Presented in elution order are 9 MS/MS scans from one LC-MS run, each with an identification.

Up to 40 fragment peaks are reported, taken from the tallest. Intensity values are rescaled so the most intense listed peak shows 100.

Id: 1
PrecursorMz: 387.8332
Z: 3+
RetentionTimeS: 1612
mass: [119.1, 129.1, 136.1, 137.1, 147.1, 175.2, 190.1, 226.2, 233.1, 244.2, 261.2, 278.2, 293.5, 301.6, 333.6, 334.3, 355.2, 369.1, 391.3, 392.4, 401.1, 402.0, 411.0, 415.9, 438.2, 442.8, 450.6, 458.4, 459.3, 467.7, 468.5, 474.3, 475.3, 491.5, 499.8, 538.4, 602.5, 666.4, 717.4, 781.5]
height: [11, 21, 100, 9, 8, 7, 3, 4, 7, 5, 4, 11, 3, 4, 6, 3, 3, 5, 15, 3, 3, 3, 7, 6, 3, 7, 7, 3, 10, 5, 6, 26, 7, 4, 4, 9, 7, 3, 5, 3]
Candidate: YNCDKM[+15.9949]ICR [90%]
Assignments: Imm-Y 136.1; y1 175.2; y2 or b2 278.2; y3 391.3; y3+i 392.4; y8²⁺ 499.8; y4 538.4; y5 666.4; y6 781.5

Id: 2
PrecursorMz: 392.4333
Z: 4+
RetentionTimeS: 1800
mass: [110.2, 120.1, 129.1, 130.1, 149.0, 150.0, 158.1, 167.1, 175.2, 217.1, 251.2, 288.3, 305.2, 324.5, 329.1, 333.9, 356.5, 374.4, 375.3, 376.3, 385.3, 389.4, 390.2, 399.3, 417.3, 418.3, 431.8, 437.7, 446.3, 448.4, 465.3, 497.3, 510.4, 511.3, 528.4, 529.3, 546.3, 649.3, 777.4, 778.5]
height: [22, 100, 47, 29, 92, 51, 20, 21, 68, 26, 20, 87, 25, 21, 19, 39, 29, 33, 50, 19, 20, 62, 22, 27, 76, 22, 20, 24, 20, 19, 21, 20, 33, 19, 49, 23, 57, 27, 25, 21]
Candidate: MNEHHQPFEEIR [99%]
Assignments: Imm-H 110.2; Imm-F 120.1; y1 175.2; y2 288.3; b3 375.3; b6²⁺ 389.4; y3-H2O 399.3; y3 417.3; y3+i 418.3; b7²⁺ 437.7; b11³⁺ 465.3; y8²⁺ 528.4; y4 546.3; b5 649.3; b6 777.4

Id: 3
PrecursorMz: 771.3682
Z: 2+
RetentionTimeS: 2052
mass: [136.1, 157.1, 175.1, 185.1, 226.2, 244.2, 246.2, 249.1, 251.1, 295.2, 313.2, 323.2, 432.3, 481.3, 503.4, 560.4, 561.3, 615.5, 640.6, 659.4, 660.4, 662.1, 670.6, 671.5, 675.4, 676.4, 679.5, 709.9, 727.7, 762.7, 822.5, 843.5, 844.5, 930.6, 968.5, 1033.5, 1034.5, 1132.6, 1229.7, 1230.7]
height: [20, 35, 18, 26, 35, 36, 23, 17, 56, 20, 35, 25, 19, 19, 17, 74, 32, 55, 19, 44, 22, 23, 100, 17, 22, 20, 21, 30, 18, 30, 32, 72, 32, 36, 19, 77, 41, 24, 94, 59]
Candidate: SPQPVCSPAGSEGTPK [90%]
Assignments: a2 157.1; b2 185.1; y2-H2O 226.2; y2 244.2; b3-H2O 295.2; b3 313.2; a5 481.3; y13²⁺ 615.5; y7 675.4; y14²⁺ 679.5; prec-H2O²⁺ 762.7; y9 843.5; y9+i 844.5; y10 930.6; y11 1033.5; y11+i 1034.5; y12 1132.6; y13 1229.7; y13+i 1230.7

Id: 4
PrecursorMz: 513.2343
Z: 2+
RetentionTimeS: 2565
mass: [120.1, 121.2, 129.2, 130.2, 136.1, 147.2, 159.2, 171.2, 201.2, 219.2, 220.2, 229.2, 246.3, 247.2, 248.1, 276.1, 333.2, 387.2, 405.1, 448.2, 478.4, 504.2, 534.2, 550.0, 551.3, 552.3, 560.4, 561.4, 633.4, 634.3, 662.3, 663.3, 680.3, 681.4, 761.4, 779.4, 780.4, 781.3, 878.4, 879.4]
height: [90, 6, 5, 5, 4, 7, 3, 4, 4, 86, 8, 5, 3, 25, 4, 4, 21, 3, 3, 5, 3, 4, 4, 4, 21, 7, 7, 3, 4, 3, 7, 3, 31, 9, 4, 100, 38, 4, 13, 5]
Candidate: FVVECDGEK [90%]
Assignments: y1-H2O 129.2; y1 147.2; a2 219.2; b2-H2O 229.2; b2 247.2; y3 333.2; y4 448.2; prec-H2O²⁺ 504.2; y5-NH3 534.2; y5 551.3; y5+i 552.3; b5-H2O 560.4; b5-H2O+i 561.4; y6-H2O 662.3; y6 680.3; y6+i 681.4; y7-H2O 761.4; y7 779.4; y7+i 780.4; y8 878.4; b8 879.4

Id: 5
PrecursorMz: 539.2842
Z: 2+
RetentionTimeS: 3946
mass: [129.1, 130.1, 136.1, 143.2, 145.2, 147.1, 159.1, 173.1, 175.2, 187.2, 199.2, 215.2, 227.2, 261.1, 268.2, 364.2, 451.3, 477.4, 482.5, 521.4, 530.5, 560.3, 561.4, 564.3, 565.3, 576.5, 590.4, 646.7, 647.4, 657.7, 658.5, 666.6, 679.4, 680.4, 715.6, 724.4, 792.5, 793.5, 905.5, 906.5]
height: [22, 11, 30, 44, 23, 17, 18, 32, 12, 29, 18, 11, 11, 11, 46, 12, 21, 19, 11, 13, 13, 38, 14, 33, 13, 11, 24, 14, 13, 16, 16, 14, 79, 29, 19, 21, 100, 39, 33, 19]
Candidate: ATILDLSCNK [90%]
Assignments: y1-H2O 129.1; a2 145.2; y1 147.1; b2 173.1; y2 261.1; b3-H2O 268.2; y3 364.2; y4 451.3; prec-H2O²⁺ 530.5; y5 564.3; y5+i 565.3; y6 679.4; y6+i 680.4; y7 792.5; y7+i 793.5; y8 905.5; y8+i 906.5

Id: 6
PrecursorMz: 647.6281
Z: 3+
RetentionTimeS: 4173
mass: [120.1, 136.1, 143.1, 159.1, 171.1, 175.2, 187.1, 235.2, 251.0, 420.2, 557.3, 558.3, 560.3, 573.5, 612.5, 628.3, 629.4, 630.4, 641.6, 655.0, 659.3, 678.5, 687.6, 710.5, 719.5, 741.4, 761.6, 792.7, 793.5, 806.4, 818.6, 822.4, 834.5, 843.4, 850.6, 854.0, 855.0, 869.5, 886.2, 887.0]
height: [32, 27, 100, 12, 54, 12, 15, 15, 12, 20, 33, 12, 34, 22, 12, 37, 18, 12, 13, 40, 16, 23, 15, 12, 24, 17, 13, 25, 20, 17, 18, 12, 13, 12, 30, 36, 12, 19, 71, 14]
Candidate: AVADFEYEM[+15.9949]QLAHMNR [99%]
Assignments: Imm-F 120.1; Imm-Y 136.1; a2 143.1; b2 171.1; y1 175.2; y3 420.2; y4 557.3; y4+i 558.3; y9²⁺ 573.5; y5 628.3; y5+i 629.4; y10²⁺ 655.0; y11-H2O²⁺ 710.5; y11²⁺ 719.5; y6 741.4; b13²⁺ 761.6; y13²⁺ 850.6; y7 869.5; y14²⁺ 886.2

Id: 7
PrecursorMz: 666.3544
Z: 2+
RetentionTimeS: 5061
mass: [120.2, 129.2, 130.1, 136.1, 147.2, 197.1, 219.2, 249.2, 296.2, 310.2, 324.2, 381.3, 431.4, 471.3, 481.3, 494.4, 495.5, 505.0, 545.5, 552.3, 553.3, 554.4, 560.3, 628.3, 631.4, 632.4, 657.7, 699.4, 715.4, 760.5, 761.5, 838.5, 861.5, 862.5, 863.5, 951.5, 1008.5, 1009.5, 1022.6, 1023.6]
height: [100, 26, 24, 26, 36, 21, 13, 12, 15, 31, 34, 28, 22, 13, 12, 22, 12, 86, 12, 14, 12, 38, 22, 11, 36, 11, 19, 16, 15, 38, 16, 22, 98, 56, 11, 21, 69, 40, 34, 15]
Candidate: [-17.0265]-QIVFTEHLAYK [99%]
Assignments: Imm-F 120.2; y1-H2O 129.2; Imm-Y 136.1; y1 147.2; a2 197.1; a3 296.2; y2 310.2; b3 324.2; y3 381.3; y7²⁺ 431.4; b4 471.3; y4 494.4; y8²⁺ 505.0; y9-H2O²⁺ 545.5; y9²⁺ or b5-H2O 554.4; y5 631.4; y5+i 632.4; prec-H2O²⁺ 657.7; y6 760.5; y6+i 761.5; b7 838.5; y7 861.5; y7+i 862.5; b8 951.5; y8 1008.5; y8+i 1009.5; b9 1022.6; b9+i 1023.6

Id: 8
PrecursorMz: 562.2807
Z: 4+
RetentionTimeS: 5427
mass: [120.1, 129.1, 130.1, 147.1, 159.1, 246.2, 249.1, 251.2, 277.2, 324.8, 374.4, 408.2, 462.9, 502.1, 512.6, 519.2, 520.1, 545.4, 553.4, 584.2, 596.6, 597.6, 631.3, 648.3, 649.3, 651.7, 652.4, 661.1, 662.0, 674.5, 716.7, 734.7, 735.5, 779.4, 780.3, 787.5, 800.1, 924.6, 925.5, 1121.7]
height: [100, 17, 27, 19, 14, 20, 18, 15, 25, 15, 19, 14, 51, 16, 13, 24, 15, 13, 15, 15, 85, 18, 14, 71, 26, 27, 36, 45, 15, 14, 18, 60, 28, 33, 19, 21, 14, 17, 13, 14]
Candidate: KDM[+15.9949]QEMFEAPVHLELWVK [99%]
Assignments: Imm-F 120.1; y1-H2O 129.1; y1-NH3 130.1; y1 147.1; Imm-W 159.1; y2 246.2; b5²⁺ 324.8; y7²⁺ 462.9; y8²⁺ 512.6; b4 519.2; y4 545.4; y10²⁺ 596.6; b5-NH3 631.3; b5 648.3; b5+i 649.3; y11²⁺ 661.1; y5 674.5; y12²⁺ 734.7; b6 779.4; b6+i 780.3; y6 787.5; y13²⁺ 800.1; y7 924.6

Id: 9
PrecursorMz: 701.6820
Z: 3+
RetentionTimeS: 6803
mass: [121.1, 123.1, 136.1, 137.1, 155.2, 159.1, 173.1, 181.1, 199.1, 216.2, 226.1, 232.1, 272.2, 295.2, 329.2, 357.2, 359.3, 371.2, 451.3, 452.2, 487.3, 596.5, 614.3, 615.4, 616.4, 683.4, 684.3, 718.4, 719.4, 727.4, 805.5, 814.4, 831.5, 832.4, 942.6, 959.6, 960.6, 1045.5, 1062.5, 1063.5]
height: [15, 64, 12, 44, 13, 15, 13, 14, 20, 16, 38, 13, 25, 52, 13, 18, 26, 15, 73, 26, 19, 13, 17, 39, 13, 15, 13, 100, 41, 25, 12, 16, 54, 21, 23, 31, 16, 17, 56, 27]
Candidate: ATALQEISQVCQLCQQSPR [90%]
Assignments: b2-H2O 155.2; b2 173.1; a3 216.2; b3-H2O 226.1; y2 272.2; b4 357.2; y3 359.3; y4 487.3; b6 614.3; y5 615.4; y5+i 616.4; y6 718.4; y6+i 719.4; b7 727.4; b8 814.4; y7 831.5; y7+i 832.4; b9 942.6; y8 959.6; y8+i 960.6; y9-NH3 1045.5; y9 1062.5; y9+i 1063.5

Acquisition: The protein sample was treated with trypsin for digestion. The instrument was Orbitrap Fusion, and the fragmentation method was HCD. Fragment m/z values are accurate only to about 0.5.